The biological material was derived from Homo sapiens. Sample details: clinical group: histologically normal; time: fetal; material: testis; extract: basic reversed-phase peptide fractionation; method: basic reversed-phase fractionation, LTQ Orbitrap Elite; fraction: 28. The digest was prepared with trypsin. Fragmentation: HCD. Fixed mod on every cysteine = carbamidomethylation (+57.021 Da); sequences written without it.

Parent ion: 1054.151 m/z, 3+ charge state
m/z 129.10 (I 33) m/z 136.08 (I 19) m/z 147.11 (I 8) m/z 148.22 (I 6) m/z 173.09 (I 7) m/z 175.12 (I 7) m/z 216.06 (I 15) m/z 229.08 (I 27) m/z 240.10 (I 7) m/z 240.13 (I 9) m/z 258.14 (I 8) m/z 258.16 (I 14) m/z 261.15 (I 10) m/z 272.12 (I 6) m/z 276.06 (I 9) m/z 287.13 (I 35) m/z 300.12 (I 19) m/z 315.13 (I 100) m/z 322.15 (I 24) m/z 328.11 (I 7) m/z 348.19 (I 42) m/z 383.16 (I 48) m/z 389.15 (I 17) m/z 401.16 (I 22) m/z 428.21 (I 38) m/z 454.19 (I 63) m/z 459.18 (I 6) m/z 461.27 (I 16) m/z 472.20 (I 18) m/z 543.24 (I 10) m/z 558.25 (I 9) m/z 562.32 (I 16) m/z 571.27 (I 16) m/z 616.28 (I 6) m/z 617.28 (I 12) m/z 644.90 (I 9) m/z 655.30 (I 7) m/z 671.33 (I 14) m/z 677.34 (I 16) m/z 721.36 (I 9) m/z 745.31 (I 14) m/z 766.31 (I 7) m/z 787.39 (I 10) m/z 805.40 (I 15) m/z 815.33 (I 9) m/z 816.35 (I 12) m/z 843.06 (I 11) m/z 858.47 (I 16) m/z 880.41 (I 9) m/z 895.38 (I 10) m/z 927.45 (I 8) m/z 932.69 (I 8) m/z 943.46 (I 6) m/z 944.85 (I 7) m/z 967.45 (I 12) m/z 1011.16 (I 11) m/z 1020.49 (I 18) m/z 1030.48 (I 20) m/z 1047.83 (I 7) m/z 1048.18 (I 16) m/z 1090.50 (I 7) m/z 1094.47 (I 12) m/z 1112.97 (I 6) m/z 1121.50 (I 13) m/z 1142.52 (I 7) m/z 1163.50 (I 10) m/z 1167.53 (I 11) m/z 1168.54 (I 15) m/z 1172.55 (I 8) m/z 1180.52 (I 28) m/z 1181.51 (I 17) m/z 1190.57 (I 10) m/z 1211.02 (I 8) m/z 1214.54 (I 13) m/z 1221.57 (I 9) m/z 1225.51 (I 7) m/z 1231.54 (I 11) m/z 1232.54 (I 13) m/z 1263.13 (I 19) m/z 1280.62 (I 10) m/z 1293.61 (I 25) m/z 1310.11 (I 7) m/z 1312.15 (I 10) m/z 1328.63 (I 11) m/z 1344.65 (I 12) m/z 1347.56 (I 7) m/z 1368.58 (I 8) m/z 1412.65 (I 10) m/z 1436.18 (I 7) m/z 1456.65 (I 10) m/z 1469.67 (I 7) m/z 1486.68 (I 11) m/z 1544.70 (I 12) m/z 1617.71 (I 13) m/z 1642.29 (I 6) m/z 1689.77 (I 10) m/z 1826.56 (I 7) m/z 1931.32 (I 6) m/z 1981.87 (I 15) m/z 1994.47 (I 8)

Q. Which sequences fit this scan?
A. (+43.01)-GDVLDCLQDGEKIMSYICSQQDTLSNK
ID confidence: almost certain, 99%

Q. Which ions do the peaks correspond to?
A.
| m/z | ion |
|---|---|
| 129.10 | y1-H2O |
| 136.08 | Y immonium |
| 147.11 | y1 |
| 216.06 | b2 |
| 261.15 | y2 |
| 287.13 | a3 |
| 315.13 | b3 |
| 348.19 | y3 |
| 389.15 | int LDC |
| 428.21 | b4 |
| 459.18 | int SQQD |
| 461.27 | y4 |
| 543.24 | b5 |
| 562.32 | y5 |
| 677.34 | y6 |
| 787.39 | y7-H2O |
| 805.40 | y7 |
| 816.35 | b7 |
| 1020.49 | y9 |
| 1163.50 | y10-NH3 |
| 1180.52 | y10 |
| 1293.61 | y11 |
| 1456.65 | y12 |
| 1469.67 | b13-NH3 |
| 1486.68 | b13 |
| 1617.71 | b14 |

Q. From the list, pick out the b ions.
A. b2, b3, b4, b5, b7, b13 and b14.

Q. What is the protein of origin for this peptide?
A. Alpha-fetoprotein (AFP, P02771), residues 272 to 298.